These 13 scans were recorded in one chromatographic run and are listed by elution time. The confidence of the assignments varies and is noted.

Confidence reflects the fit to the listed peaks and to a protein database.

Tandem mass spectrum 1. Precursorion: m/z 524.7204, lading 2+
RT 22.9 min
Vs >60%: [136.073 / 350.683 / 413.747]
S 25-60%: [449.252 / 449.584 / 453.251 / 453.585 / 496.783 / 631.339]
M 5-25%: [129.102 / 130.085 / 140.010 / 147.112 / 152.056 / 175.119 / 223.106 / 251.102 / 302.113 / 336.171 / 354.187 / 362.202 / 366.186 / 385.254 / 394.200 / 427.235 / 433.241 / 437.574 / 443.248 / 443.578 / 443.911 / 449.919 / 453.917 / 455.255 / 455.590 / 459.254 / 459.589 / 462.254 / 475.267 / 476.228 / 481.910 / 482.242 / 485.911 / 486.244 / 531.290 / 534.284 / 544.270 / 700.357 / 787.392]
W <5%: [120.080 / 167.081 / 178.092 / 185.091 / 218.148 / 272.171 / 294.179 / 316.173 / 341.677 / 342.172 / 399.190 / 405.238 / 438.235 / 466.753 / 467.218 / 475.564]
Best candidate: YSS[+79.9663]PTAGSAK - 0.99
Theoretical neutral mass: 1047.4274 Da
Matched intensity: 37%
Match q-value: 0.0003
Fragment matches:
| m/z | ion |
|---|---|
| 350.683 | y8-H3PO4^2+ |
| 136.073 | immonium Y |
| 631.339 | y7 |
| 129.102 | y1-H2O |
| 700.357 | y8-H3PO4 |
| 394.200 | y9-H3PO4^2+ |
| 787.392 | y9-H3PO4 |
| 223.106 | a2 |
| 362.202 | y4 |
| 433.241 | y5 |
| 147.112 | y1 |
| 130.085 | y1-NH3 |
| 534.284 | y6 |
| 251.102 | b2 |
| 218.148 | y2 |
| 316.173 | y7^2+ |

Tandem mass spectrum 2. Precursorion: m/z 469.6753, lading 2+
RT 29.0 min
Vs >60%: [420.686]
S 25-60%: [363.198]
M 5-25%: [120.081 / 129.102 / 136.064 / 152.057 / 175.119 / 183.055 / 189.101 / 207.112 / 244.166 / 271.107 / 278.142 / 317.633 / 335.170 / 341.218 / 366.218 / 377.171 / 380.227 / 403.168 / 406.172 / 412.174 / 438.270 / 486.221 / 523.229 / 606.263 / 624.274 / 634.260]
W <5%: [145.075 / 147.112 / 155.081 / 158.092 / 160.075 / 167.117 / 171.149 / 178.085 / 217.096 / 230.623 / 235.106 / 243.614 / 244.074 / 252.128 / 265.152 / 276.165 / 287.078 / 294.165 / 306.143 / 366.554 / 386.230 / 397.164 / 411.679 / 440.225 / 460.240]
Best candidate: S[+79.9663]FTC[+57.0215]STR - 0.90; else SFT[+79.9663]C[+57.0215]STR - 0.05
These differ only in where the modification sits.
Theoretical neutral mass: 937.3365 Da
Matched intensity: 51%
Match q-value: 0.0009
Fragment matches (top candidate):
| m/z | ion |
|---|---|
| 420.686 | p-H3PO4^2+ |
| 363.198 | y3 |
| 120.081 | immonium F |
| 523.229 | y4 |
| 175.119 | y1 |
| 377.171 | y6-H2O^2+ |
| 624.274 | y5 |
| 606.263 | y5-H2O |
| 276.165 | y2 |
| 158.092 | y1-NH3 |
| 287.078 | a2 |
| 217.096 | b2-H3PO4 |

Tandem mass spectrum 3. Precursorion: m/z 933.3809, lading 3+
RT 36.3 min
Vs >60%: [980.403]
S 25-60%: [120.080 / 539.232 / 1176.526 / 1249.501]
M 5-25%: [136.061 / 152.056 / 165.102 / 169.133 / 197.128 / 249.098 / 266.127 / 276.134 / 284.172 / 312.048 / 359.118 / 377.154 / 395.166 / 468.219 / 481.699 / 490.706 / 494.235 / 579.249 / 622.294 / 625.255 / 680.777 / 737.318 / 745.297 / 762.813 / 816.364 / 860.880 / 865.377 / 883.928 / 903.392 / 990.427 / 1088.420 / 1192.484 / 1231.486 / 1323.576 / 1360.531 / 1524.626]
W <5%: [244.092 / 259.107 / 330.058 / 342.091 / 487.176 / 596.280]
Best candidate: HQEVQDQDPVFQGSDSSGYQS[+79.9663]DHK - 0.98
Theoretical neutral mass: 2797.1253 Da
Matched intensity: 81%
Fragment matches:
| m/z | ion |
|---|---|
| 980.403 | b8 |
| 1176.526 | b10 |
| 1249.501 | y12-H3PO4 |
| 120.080 | immonium F |
| 539.232 | b9^2+ |
| 622.294 | b5 |
| 494.235 | b4 |
| 860.880 | y16-H3PO4^2+ |
| 1524.626 | y14-H3PO4 |
| 169.133 | internal PV-CO |
| 990.427 | y9-H3PO4 |
| 284.172 | y2 |
| 737.318 | b6 |
| 266.127 | b2 |
| 865.377 | b7 |
| 903.392 | y8-H3PO4 |
| 276.134 | internal FQ |
| 816.364 | y7-H3PO4 |
| 762.813 | y14-H3PO4^2+ |
| 490.706 | b8^2+ |
| 1192.484 | y11-H3PO4 |
| 395.166 | b3 |
| 197.128 | internal PV |
| 249.098 | b2-NH3 |
| 359.118 | internal DQD |
| 625.255 | y12-H3PO4^2+ |
| 481.699 | b8-H2O^2+ |
| 377.154 | b3-H2O |
| 468.219 | y4-H3PO4 |
| 244.092 | internal QD |
| 596.280 | y5-H3PO4 |
| 487.176 | internal QDQD |

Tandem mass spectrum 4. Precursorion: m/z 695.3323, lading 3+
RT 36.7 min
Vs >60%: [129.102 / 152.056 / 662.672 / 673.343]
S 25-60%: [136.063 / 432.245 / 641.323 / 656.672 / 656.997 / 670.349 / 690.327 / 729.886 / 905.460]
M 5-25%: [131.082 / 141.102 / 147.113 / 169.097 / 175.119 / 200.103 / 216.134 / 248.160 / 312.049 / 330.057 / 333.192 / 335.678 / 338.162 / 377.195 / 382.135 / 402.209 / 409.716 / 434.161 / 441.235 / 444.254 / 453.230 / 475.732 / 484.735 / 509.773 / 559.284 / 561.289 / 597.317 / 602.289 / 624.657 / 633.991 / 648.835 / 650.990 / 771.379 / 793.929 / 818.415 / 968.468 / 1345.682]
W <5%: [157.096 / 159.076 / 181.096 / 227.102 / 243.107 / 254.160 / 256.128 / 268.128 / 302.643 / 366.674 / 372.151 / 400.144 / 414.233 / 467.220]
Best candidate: NS[+79.9663]SEKLPTELSKEEPSTK - 0.80; else NSS[+79.9663]EKLPTELSKEEPSTK - 0.20
These differ only in where the modification sits.
Fragment matches (top candidate):
| m/z | ion |
|---|---|
| 662.672 | p-H3PO4^3+ |
| 673.343 | y12^2+ |
| 129.102 | y1-H2O |
| 432.245 | y4 |
| 905.460 | y8 |
| 690.327 | y6 |
| 641.323 | b6-H3PO4 |
| 729.886 | y13^2+ |
| 147.113 | y1 |
| 509.773 | y9^2+ |
| 818.415 | y7 |
| 1345.682 | y12 |
| 793.929 | y14^2+ |
| 968.468 | b9-H3PO4 |
| 441.235 | internal LPTE |
| 561.289 | y5 |
| 409.716 | y7^2+ |
| 648.835 | b12-H3PO4^2+ |
| 484.735 | b9-H3PO4^2+ |
| 248.160 | y2 |
| 216.134 | internal SK |
| 453.230 | y8^2+ |
| 227.102 | internal EP |
| 400.144 | b4-H3PO4 |
| 414.233 | y4-H2O |

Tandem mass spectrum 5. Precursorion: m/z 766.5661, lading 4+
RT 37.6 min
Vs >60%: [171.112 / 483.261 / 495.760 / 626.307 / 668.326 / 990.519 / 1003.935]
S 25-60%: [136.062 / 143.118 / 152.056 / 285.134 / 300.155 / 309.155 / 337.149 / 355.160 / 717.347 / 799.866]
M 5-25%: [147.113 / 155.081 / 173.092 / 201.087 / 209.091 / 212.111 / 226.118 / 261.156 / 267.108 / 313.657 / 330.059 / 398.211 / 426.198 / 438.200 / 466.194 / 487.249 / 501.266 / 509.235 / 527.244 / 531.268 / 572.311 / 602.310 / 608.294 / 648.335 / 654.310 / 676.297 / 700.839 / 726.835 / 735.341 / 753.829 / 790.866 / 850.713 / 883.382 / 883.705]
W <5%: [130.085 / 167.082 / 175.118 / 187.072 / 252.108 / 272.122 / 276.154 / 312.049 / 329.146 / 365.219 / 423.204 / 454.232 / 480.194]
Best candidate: VAEPGAEATSS[+79.9663]TGEES[+79.9663]GSEHPPAVPMHNK - 0.25; else VAEPGAEATS[+79.9663]STGEES[+79.9663]GSEHPPAVPMHNK - 0.25; else VAEPGAEAT[+79.9663]SSTGEES[+79.9663]GSEHPPAVPMHNK - 0.15; else VAEPGAEATSST[+79.9663]GEES[+79.9663]GSEHPPAVPMHNK - 0.10
These differ only in where the modification sits.
Fragment matches (top candidate):
| m/z | ion |
|---|---|
| 171.112 | b2 |
| 626.307 | y5 |
| 990.519 | y9 |
| 495.760 | y9^2+ |
| 143.118 | a2 |
| 355.160 | internal AEPG |
| 799.866 | y15-H3PO4^2+ |
| 300.155 | b3 |
| 654.310 | b7 |
| 426.198 | internal PGAEA |
| 226.118 | internal PGA |
| 398.211 | y3 |
| 700.839 | y13^2+ |
| 527.244 | internal PGAEAT |
| 261.156 | y2 |
| 313.657 | y5^2+ |
| 147.113 | y1 |
| 487.249 | y9-NH3^2+ |
| 454.232 | b5 |
| 365.219 | internal PPAV |
| 272.122 | internal AEA |
| 130.085 | y1-NH3 |
| 329.146 | internal GAEA |

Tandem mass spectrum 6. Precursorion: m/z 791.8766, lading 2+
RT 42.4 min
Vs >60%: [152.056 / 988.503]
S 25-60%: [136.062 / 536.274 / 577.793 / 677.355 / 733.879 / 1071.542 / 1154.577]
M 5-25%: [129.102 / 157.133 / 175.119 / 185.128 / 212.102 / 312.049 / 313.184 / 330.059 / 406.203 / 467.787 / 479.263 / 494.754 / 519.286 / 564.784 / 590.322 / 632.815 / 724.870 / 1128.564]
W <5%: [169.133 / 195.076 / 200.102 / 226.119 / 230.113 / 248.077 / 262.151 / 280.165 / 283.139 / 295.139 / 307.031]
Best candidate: LAQTT[+79.9663]PVDSALGSSR - 0.99
Theoretical neutral mass: 1581.7400 Da
Matched intensity: 48%
Fragment matches:
| m/z | ion |
|---|---|
| 988.503 | y10 |
| 677.355 | y7 |
| 1071.542 | y11-H3PO4 |
| 536.274 | y11-H3PO4^2+ |
| 406.203 | y4 |
| 185.128 | b2 |
| 494.754 | y10^2+ |
| 313.184 | b3 |
| 519.286 | y5 |
| 157.133 | a2 |
| 175.119 | y1 |
| 212.102 | internal QT-H2O |
| 590.322 | y6 |
| 200.102 | internal AQ |
| 262.151 | y2 |
| 230.113 | internal QT |

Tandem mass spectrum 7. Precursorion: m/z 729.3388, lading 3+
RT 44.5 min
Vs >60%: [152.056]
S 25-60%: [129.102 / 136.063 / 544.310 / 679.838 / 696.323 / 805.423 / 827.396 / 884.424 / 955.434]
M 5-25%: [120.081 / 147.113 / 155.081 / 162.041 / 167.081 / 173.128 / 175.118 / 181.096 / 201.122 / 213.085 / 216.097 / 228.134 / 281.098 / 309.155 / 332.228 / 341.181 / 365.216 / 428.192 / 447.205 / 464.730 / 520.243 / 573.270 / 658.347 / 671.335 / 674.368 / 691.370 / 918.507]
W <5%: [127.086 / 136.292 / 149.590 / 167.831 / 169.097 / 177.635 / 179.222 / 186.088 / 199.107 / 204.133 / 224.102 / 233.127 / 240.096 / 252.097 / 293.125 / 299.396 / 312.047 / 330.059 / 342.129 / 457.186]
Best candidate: T[+79.9663]PQQTSASQQMLNFPDKGK - 0.55; else TPQQTSAS[+79.9663]QQMLNFPDKGK - 0.20; else TPQQTS[+79.9663]ASQQMLNFPDKGK - 0.15; else TPQQT[+79.9663]SASQQMLNFPDKGK - 0.05
These differ only in where the modification sits.
Fragment matches (top candidate):
| m/z | ion |
|---|---|
| 544.310 | y5 |
| 805.423 | y7 |
| 696.323 | b7-H3PO4 |
| 129.102 | y1-H2O |
| 691.370 | y6 |
| 918.507 | y8 |
| 147.113 | y1 |
| 309.155 | b3-H3PO4 |
| 341.181 | internal PDK |
| 332.228 | y3 |
| 120.081 | immonium F |
| 181.096 | b2-H3PO4 |
| 204.133 | y2 |

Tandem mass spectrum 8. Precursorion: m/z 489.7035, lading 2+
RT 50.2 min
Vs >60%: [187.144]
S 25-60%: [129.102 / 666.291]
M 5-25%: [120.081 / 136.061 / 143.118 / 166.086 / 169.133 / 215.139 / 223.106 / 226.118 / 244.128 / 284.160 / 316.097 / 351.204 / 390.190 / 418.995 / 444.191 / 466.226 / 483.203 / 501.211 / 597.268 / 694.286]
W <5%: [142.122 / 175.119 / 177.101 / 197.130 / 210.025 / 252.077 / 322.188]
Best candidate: TLS[+79.9663]MDKGF - 0.99
Theoretical neutral mass: 977.3929 Da
Matched intensity: 64%
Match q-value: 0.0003
Fragment matches:
| m/z | ion |
|---|---|
| 187.144 | a2 |
| 666.291 | y6-H3PO4 |
| 351.204 | y3 |
| 120.081 | immonium F |
| 215.139 | b2 |
| 466.226 | y4 |
| 244.128 | internal DK |
| 166.086 | y1 |
| 597.268 | y5 |
| 390.190 | y7-H3PO4^2+ |
| 284.160 | b3-H3PO4 |
| 223.106 | y2 |
| 197.130 | b2-H2O |

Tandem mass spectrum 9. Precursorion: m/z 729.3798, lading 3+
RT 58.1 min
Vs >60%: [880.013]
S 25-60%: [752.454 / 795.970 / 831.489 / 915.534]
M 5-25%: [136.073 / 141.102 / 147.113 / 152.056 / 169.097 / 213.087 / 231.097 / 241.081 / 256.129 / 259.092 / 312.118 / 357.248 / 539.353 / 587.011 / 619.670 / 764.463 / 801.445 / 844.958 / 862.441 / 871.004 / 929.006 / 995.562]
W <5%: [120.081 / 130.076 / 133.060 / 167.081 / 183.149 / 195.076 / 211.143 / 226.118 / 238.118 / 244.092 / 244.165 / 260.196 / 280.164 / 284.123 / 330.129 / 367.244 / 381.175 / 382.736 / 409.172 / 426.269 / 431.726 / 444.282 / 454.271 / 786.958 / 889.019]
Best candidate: EEAPASPLRPLYPQIS[+79.9663]PLK - 0.99
Theoretical neutral mass: 2185.1184 Da
Matched intensity: 85%
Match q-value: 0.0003
Fragment matches:
| m/z | ion |
|---|---|
| 880.013 | y16-H3PO4^2+ |
| 795.970 | y14-H3PO4^2+ |
| 831.489 | y15-H3PO4^2+ |
| 752.454 | y13-H3PO4^2+ |
| 915.534 | y17-H3PO4^2+ |
| 764.463 | y7-H3PO4 |
| 259.092 | b2 |
| 357.248 | y3 |
| 241.081 | b2-H2O |
| 231.097 | a2 |
| 929.006 | y16^2+ |
| 169.097 | internal AP |
| 801.445 | y13^2+ |
| 141.102 | internal AP-CO |
| 256.129 | internal PAS |
| 844.958 | y14^2+ |
| 862.441 | y7 |
| 147.113 | y1 |
| 619.670 | y16^3+ |
| 539.353 | y5-H3PO4 |
| 312.118 | b3-H2O |
| 426.269 | y4-H3PO4 |
| 409.172 | b4-H2O |
| 238.118 | internal PAS-H2O |
| 211.143 | internal PL |
| 183.149 | internal PL-CO |
| 431.726 | y7^2+ |
| 382.736 | y7-H3PO4^2+ |
| 367.244 | internal PLR |
| 226.118 | internal PQ |
| 330.129 | b3 |
| 260.196 | y2 |

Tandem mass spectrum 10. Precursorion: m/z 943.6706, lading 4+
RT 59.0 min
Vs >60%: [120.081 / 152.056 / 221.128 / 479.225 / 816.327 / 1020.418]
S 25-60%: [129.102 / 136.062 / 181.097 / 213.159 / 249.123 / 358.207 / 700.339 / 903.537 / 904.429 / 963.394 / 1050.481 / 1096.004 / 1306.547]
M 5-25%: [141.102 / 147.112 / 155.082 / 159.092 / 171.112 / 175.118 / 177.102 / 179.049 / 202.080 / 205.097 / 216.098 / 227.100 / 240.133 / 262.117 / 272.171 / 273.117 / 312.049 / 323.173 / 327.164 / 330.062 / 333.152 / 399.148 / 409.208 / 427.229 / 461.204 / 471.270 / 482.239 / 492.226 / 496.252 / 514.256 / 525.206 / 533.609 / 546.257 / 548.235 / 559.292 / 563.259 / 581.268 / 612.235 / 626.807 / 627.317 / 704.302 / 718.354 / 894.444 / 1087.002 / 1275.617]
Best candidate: TFGGFASSSFGEQKPTGTFSSGGGSVASQGFGFSS[+79.9663]PNK - 0.90
Theoretical neutral mass: 3770.6526 Da
Matched intensity: 48%
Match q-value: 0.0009
Fragment matches:
| m/z | ion |
|---|---|
| 1020.418 | y9 |
| 221.128 | a2 |
| 120.081 | immonium F |
| 816.327 | y7 |
| 1306.547 | y12 |
| 249.123 | b2 |
| 129.102 | y1-H2O |
| 358.207 | y3 |
| 963.394 | y8 |
| 563.259 | b6-H2O |
| 612.235 | y5 |
| 525.206 | y4 |
| 492.226 | b5-H2O |
| 718.354 | y7-H3PO4 |
| 205.097 | internal FG |
| 427.229 | y4-H3PO4 |
| 177.102 | internal FG-CO |
| 262.117 | internal FGG |
| 147.112 | y1 |
| 514.256 | y5-H3PO4 |
| 333.152 | internal QGF |
| 581.268 | b6 |
| 202.080 | internal SGG |
| 216.098 | internal SQ |
| 273.117 | internal SQG |
| 171.112 | internal VA |

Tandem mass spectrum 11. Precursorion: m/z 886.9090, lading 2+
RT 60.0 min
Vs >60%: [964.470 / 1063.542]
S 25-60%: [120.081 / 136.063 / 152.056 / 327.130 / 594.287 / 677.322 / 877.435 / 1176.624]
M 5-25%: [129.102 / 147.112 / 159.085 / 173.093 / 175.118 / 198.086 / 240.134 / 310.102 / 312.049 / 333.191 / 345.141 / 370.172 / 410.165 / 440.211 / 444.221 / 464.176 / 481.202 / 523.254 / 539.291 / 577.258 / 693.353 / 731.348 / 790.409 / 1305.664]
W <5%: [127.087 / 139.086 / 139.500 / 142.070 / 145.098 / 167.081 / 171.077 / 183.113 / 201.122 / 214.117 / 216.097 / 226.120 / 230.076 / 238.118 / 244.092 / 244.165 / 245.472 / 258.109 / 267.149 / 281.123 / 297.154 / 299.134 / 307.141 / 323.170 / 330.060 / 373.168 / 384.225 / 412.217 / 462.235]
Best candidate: ATS[+79.9663]QEIVSSISQEWK - 0.90; else AT[+79.9663]SQEIVSSISQEWK - 0.10
These differ only in where the modification sits.
Theoretical neutral mass: 1771.8030 Da
Matched intensity: 59%
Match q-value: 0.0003
Fragment matches (top candidate):
| m/z | ion |
|---|---|
| 964.470 | y8 |
| 1063.542 | y9 |
| 1176.624 | y10 |
| 327.130 | internal SQE-H2O |
| 677.322 | y5 |
| 877.435 | y7 |
| 129.102 | y1-H2O |
| 333.191 | y2 |
| 1305.664 | y11 |
| 790.409 | y6 |
| 198.086 | internal SQ-H2O |
| 444.221 | y3-H2O |
| 147.112 | y1 |
| 370.172 | b4-H3PO4 |
| 173.093 | b2 |
| 345.141 | internal SQE |
| 216.097 | internal SQ |
| 462.235 | y3 |
| 258.109 | internal QE |
| 201.122 | internal SI |
| 183.113 | internal SI-H2O |
| 145.098 | a2 |

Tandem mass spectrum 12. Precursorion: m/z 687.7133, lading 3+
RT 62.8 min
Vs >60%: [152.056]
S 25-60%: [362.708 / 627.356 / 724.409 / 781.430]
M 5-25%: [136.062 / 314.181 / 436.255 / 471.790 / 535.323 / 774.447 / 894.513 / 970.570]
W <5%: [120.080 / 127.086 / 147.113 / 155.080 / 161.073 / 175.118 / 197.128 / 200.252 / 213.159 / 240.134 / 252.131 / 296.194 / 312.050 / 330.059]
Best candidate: APAPVVLGS[+79.9663]PVVLGPPVGQAR - 0.99
Theoretical neutral mass: 2060.1184 Da
Matched intensity: 60%
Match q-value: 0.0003
Fragment matches:
| m/z | ion |
|---|---|
| 781.430 | y8 |
| 724.409 | y7 |
| 362.708 | y7^2+ |
| 627.356 | y6 |
| 894.513 | y9 |
| 970.570 | b11-H3PO4 |
| 535.323 | b6 |
| 774.447 | b9-H3PO4 |
| 314.181 | y6^2+ |
| 436.255 | b5 |
| 127.086 | internal GP-CO |
| 175.118 | y1 |
| 296.194 | internal PVV |
| 252.131 | internal GPP |
| 197.128 | internal PV |
| 213.159 | internal VL |
| 240.134 | b3 |
| 155.080 | internal GP |

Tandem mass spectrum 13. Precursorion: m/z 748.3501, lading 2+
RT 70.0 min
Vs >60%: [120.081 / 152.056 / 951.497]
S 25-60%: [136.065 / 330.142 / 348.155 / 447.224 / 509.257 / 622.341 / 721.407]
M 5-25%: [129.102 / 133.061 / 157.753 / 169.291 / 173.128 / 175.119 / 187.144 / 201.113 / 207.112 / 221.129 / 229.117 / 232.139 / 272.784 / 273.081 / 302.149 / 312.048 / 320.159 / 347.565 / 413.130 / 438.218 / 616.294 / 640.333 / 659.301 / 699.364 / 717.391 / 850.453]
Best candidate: [+42.0106]-ASFVTEVLAHS[+79.9663]GR - 0.99
Theoretical neutral mass: 1494.6868 Da
Matched intensity: 66%
Fragment matches:
| m/z | ion |
|---|---|
| 951.497 | y9-H3PO4 |
| 120.081 | immonium F |
| 348.155 | b3 |
| 330.142 | b3-H2O |
| 622.341 | y6-H3PO4 |
| 509.257 | y5-H3PO4 |
| 447.224 | b4 |
| 721.407 | y7-H3PO4 |
| 850.453 | y8-H3PO4 |
| 438.218 | y4-H3PO4 |
| 320.159 | a3 |
| 659.301 | b6-H2O |
| 699.364 | p-H3PO4^2+ |
| 232.139 | y2 |
| 175.119 | y1 |
| 229.117 | internal EV |

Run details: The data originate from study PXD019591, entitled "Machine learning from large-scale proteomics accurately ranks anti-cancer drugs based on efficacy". Sampled organism(s): Homo sapiens. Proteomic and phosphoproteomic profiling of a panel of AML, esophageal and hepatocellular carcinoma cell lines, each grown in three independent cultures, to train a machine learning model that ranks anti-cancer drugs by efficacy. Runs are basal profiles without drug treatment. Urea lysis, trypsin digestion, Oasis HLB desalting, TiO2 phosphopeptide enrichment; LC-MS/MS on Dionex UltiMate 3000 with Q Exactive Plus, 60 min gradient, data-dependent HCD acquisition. Sample conditions: material: cancer cell line. The digest was prepared with trypsin. The instrument used was Q Exactive Plus.